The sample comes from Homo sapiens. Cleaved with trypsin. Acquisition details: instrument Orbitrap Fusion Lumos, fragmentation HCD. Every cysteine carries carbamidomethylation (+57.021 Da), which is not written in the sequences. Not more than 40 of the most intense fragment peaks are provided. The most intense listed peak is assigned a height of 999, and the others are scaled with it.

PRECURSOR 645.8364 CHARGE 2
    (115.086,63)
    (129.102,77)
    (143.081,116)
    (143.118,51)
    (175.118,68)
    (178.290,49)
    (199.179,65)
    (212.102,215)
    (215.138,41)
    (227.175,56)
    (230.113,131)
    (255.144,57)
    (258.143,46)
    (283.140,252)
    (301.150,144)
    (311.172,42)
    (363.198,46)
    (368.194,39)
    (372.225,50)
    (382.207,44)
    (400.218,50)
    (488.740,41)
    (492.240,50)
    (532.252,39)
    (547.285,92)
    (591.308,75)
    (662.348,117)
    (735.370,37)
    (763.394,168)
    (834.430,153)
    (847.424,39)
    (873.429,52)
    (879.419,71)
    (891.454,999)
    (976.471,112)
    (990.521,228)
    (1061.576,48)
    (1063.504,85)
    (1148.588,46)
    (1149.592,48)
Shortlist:
1) AASAVGATAVETSR: 99%
PTMs: none; Monoisotopic mass: 1289.6575 Da; Cleavages seen: 11 of 13; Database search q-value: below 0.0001; Species: Homo sapiens; Precursor neutral mass: 1289.658 Da; Order not fixed by the main ion series: T12-S13
Annotated peaks: 891.45 y9 | 283.14 b4-H2O | 990.52 y10 | 212.10 b3-H2O | 763.39 y7 | 834.43 y8 | 301.15 b4 | 230.11 b3 | 662.35 y6 | 143.08 b2 | 591.31 y5 | 175.12 y1 | 115.09 a2 | 372.23 a5 | 492.24 y4 | 400.22 b5 | 1149.59 y12 13C | 363.20 y3 | 258.14 int SAV | 1148.59 y12